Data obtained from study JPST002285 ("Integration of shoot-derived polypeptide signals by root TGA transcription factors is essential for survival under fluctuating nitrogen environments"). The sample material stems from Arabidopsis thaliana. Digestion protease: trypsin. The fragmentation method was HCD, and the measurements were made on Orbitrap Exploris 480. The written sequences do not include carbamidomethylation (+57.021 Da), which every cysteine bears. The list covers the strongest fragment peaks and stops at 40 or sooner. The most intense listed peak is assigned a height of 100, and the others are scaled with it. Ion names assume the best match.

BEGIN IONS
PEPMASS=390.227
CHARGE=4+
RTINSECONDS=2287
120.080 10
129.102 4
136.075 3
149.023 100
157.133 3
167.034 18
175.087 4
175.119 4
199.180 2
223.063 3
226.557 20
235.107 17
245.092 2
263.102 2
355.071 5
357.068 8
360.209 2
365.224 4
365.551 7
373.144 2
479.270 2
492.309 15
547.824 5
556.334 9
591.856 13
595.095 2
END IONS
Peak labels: 235.11 -> a2, 492.31 -> y9^2, 591.86 -> y11^2, 120.08 -> Imm-F, 556.33 -> y10^2, 547.82 -> y10-NH3^2, 175.12 -> y1, 263.10 -> b2, 245.09 -> b2-H2O
Shortlist:
#1 DFLAQGVRPSALKR (0.90)
Mods: none
Elemental formula: C69H116N22O19
Monoisotopic mass: 1556.8787 Da
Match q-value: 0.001
Measured neutral mass: 1556.879 Da
Order taken from the database: D1-F2, G6-K13